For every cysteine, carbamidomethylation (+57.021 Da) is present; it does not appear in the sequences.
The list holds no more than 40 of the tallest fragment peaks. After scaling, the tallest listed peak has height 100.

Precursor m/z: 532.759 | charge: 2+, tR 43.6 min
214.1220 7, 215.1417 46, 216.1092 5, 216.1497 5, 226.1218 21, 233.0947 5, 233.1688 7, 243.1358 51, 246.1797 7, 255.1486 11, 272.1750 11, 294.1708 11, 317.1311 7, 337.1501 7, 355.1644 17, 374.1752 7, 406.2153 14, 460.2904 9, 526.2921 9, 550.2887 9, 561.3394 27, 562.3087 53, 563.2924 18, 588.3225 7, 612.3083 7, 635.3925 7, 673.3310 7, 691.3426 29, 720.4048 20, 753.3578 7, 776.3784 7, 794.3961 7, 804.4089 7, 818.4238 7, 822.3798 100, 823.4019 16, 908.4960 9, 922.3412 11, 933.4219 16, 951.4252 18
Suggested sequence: LEMEGVCVK
Conf.: very high
Other candidates: nothing close
Modifications: only the fixed ones
Calculated mass: 1063.5042 Da
Observed mass: 1063.503 Da
Peak labels: {"y7": 822.3798, "y5": 562.3087, "b2": 243.1358, "a2": 215.1417, "y6": 691.3426, "y8": 951.4252, "y8-18": 933.4219, "y3": 406.2153, "y2": 246.1797, "b3": 374.1752, "y6-18": 673.3310}

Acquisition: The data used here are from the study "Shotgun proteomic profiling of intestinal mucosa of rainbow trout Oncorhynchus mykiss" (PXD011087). Sample: Oncorhynchus mykiss. Sample conditions: material: posterior intestinal mucosa; treatment: mock exposure (sterile tryptic soya broth); time: 3 days post exposure; extract: FASP tryptic digest. Protein cleavage by trypsin. Data were collected on TripleTOF 5600.